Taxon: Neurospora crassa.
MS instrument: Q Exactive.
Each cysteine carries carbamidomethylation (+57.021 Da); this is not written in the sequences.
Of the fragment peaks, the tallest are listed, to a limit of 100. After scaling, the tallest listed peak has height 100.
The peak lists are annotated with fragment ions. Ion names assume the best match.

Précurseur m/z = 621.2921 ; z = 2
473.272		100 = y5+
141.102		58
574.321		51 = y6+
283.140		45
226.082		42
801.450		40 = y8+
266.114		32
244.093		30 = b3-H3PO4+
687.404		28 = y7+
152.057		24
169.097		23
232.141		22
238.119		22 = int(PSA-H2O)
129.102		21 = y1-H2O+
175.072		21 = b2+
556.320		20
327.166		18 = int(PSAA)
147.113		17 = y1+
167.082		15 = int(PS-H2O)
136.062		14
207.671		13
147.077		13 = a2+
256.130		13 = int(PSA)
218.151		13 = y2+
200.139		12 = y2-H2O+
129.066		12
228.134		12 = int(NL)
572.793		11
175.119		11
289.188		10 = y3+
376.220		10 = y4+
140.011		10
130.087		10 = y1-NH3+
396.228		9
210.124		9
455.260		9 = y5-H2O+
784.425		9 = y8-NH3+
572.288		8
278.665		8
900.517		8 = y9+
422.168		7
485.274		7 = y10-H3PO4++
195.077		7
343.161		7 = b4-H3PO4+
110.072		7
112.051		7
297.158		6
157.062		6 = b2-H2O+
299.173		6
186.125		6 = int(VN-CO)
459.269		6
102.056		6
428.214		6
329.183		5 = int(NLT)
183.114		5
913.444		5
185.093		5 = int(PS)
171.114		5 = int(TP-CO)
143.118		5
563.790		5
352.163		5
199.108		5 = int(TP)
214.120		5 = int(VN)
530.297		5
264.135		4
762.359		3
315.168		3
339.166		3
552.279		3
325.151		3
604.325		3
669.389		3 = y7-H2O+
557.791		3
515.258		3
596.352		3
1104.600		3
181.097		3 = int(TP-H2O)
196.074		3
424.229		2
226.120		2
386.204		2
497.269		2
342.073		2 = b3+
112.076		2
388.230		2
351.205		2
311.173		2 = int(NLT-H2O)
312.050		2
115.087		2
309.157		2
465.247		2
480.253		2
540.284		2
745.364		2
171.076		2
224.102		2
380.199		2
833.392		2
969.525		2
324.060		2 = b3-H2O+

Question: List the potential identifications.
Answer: SSS(ph)VNLTPSAAK, probability 0.90

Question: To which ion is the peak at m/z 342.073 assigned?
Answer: m/z 342.073 corresponds to b3+, i.e. the first 3 residues (SSS), charge 1+.

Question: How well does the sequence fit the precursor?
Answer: The deviation from the calculated m/z of 621.2923 is -0.3 ppm.

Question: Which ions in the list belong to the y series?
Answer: y1, y2, y3, y4, y5, y6, y7, y8 and y9.